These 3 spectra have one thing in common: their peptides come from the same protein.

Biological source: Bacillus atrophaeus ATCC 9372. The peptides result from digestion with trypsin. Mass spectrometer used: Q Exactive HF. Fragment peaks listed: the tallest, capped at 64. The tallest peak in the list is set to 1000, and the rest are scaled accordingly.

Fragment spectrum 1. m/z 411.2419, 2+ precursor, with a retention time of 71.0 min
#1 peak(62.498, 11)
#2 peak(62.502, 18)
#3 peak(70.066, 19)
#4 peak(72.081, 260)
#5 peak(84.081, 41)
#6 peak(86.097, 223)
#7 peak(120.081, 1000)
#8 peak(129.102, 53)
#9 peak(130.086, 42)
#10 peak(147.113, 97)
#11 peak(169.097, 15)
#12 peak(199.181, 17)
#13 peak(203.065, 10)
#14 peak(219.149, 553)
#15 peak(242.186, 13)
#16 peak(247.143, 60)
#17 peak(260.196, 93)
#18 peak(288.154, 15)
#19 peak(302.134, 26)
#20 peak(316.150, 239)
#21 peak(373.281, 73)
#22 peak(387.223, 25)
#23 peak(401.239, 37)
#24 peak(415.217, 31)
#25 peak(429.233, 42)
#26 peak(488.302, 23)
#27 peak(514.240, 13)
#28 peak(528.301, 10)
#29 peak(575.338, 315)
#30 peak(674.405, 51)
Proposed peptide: FVSDLIK
Confidence in the match: 99%
What each peak is: 147.113 y1 | 260.196 y2 | 373.281 y3 | 488.302 y4 | 575.338 y5 | 674.405 y6 | 247.143 b2 | 129.102 y1-H2O | 130.086 y1-NH3 | 242.186 y2-H2O | 219.149 a2 | 203.065 internal SD | 302.134 internal VSD | 316.150 internal SDL | 415.217 internal VSDL | 429.233 internal SDLI | 72.081 V immonium | 84.081 K-NH3 immonium | 86.097 L/I immonium | 120.081 F immonium

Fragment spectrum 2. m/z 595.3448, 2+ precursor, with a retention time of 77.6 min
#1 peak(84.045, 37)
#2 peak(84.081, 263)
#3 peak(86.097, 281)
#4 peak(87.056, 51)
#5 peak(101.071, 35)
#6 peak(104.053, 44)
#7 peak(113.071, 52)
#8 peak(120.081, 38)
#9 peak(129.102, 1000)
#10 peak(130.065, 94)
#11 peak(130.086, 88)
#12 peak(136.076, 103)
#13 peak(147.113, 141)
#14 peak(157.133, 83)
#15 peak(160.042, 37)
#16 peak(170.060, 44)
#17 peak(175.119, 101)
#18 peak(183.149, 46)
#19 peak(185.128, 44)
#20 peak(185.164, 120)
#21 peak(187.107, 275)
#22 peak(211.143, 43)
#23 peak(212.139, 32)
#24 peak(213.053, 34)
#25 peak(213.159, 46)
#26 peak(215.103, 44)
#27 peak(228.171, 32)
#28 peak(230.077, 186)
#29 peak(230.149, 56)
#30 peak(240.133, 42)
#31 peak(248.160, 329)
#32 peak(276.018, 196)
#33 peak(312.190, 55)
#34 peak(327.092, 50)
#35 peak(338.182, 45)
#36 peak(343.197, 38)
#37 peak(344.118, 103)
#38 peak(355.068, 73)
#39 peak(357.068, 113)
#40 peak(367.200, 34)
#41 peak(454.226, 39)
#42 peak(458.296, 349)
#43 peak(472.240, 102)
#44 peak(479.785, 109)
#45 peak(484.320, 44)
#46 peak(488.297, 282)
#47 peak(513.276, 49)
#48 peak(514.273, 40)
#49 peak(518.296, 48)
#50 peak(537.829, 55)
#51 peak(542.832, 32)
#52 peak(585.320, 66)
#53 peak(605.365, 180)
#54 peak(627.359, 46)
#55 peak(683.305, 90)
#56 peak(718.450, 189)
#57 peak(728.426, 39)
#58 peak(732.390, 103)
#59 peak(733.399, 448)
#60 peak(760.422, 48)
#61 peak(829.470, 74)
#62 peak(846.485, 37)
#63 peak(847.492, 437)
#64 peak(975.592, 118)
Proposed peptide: DVKEIFPITK
Confidence in the match: 99%
What each peak is: 147.113 y1 | 248.160 y2 | 458.296 y4 | 605.365 y5 | 718.450 y6 | 847.492 y7 | 975.592 y8 | 488.297 y8^2 | 537.829 y9^2 | 215.103 b2 | 343.197 b3 | 472.240 b4 | 585.320 b5 | 732.390 b6 | 129.102 y1-H2O | 130.086 y1-NH3 | 230.149 y2-H2O | 479.785 y8-NH3^2 | 454.226 b4-H2O | 187.107 a2 | 183.149 internal PI-CO | 211.143 internal PI | 228.171 internal VK | 312.190 internal PIT | 518.296 internal KEIF | 84.045 E-H2O immonium | 84.081 K-NH3 immonium | 86.097 L/I immonium | 120.081 F immonium

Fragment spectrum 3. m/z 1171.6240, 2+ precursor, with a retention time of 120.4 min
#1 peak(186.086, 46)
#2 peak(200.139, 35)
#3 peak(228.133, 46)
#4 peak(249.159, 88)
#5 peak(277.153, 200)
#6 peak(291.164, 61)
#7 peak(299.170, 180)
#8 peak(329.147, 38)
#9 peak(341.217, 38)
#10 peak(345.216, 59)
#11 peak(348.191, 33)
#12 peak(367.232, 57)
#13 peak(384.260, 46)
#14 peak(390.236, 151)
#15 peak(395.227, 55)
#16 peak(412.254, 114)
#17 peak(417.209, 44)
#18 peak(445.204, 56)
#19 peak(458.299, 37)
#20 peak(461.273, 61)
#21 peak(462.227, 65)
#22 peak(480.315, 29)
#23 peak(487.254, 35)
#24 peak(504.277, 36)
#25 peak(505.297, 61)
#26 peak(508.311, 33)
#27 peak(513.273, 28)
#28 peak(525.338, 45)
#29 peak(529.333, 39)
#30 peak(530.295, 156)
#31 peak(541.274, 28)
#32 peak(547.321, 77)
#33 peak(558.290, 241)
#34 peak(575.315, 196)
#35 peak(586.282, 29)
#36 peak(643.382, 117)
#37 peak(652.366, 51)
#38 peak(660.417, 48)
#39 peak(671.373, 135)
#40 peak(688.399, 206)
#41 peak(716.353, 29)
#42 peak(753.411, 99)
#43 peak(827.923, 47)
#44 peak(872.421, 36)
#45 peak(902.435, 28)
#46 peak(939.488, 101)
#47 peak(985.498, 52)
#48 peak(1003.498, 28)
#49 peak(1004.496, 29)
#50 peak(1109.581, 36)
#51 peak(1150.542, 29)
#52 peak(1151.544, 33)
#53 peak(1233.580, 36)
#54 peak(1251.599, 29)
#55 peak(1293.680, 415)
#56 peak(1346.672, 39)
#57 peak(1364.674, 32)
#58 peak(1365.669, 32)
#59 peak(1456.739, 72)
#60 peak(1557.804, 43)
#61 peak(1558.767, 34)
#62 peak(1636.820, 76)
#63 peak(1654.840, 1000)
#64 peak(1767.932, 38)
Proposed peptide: LYLANIPTYPSGLWTFTIGSK
Confidence in the match: 99%
What each peak is: 291.164 y3 | 505.297 y5 | 652.366 y6 | 753.411 y7 | 939.488 y8 | 1293.680 y12 | 1456.739 y13 | 1654.840 y15 | 827.923 y15^2 | 1767.932 y16 | 277.153 b2 | 390.236 b3 | 461.273 b4 | 575.315 b5 | 688.399 b6 | 1636.820 y15-H2O | 558.290 b5-NH3 | 671.373 b6-NH3 | 249.159 a2 | 547.321 a5 | 186.086 internal AN | 200.139 internal NI-CO | 228.133 internal NI | 299.170 internal LAN | 348.191 internal YLA | 412.254 internal LANI | 541.274 internal PSGLW

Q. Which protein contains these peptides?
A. Polyamine aminopropyltransferase (speE, A0ABN3ZF21).

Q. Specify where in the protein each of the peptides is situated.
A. DVKEIFPITK (206-215), LYLANIPTYPSGLWTFTIGSK (216-236), FVSDLIK (270-276).

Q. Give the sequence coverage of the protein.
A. The peptides cover 38 of the 276 residues, i.e. 14%.